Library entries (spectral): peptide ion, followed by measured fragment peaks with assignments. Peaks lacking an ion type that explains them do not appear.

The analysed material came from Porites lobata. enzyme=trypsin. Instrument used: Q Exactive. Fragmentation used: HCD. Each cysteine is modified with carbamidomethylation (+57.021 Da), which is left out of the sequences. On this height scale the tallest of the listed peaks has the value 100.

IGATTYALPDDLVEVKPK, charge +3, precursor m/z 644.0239
136.076 = 28% <imm. Y>
143.118 = 10% <a2>
147.113 = 12% <y1>
171.113 = 66% <b2>
183.149 = 11% <int LP-CO>
185.092 = 14% <int PD-CO>
201.123 = 23% <int DL-CO>
211.144 = 12% <int LP>
213.087 = 12% <int PD>
226.155 = 10% <y2-H2O>
229.118 = 16% <int DL>
235.108 = 21% <int YA>
237.123 = 12% <int TY-CO>
242.150 = 19% <b3>
244.165 = 47% <y2>
265.118 = 18% <int TY>
325.187 = 10% <b4-H2O>
328.114 = 31% <int PDD>
336.155 = 28% <int TYA>
372.260 = 24% <y3>
437.203 = 11% <int ATTY>
441.198 = 15% <int LPDD>
471.329 = 19% <y4>
540.267 = 9% <int PDDLV>
570.319 = 55% <y10++>
600.372 = 36% <y5>
626.862 = 14% <y11++>
660.334 = 18% <b7-H2O>
669.309 = 17% <int PDDLVE>
699.440 = 29% <y6>
927.548 = 12% <y8>
1042.585 = 10% <y9>
1139.630 = 100% <y10>
1252.714 = 14% <y11>
1323.751 = 11% <y12>
Confidence: 99%

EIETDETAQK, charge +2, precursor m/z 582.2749
84.045 = 21% <imm. E-H2O>
84.081 = 16% <imm. K-NH3>
86.097 = 35% <imm. L/I>
101.071 = 6% <imm. Q>
102.055 = 48% <a1>
129.102 = 29% <y1-H2O>
130.086 = 13% <y1-NH3>
147.113 = 37% <y1>
200.103 = 5% <int AQ>
213.087 = 14% <int ET-H2O>
215.139 = 100% <a2>
217.082 = 8% <int TD>
225.123 = 30% <b2-H2O>
231.097 = 6% <int ET>
243.134 = 19% <b2>
245.077 = 8% <int DE>
257.160 = 8% <y2-H2O>
258.144 = 13% <y2-NH3>
275.171 = 14% <y2>
328.114 = 7% <int ETD-H2O>
346.124 = 7% <int ETD>
346.208 = 16% <y3>
354.165 = 8% <b3-H2O>
447.256 = 24% <y4>
558.288 = 5% <y5-H2O>
576.299 = 15% <y5>
691.325 = 27% <y6>
774.360 = 4% <y7-H2O>
792.373 = 40% <y7>
903.403 = 14% <y8-H2O>
921.415 = 29% <y8>
Confidence: 99%

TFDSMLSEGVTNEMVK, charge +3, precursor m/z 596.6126
129.102 = 32% <y1-H2O>
130.086 = 16% <y1-NH3>
147.113 = 28% <y1>
157.097 = 8% <int GV>
173.129 = 7% <int LS-CO>
183.113 = 7% <int LS-H2O>
189.087 = 15% <int SE-CO>
199.071 = 22% <int SE-H2O>
201.123 = 17% <int LS>
216.098 = 14% <int TN>
217.082 = 21% <int SE>
219.080 = 9% <int SM>
221.128 = 84% <a2>
244.093 = 9% <int NE>
246.181 = 15% <y2>
249.123 = 21% <b2>
263.103 = 15% <int FD>
274.103 = 10% <int SEG>
316.096 = 12% <int DSM-H2O>
334.107 = 10% <int DSM>
345.141 = 24% <int TNE>
350.134 = 8% <int FDS>
364.150 = 12% <b3>
375.133 = 9% <int NEM>
377.222 = 14% <y3>
433.171 = 10% <b4-H2O>
451.182 = 9% <b4>
476.181 = 10% <int TNEM>
506.264 = 13% <y4>
564.212 = 14% <b5-H2O>
582.223 = 12% <b5>
620.307 = 25% <y5>
677.296 = 7% <b6-H2O>
721.355 = 100% <y6>
820.425 = 15% <y7>
877.444 = 56% <y8>
1006.488 = 11% <y9>
1093.517 = 13% <y10>
Confidence: 99%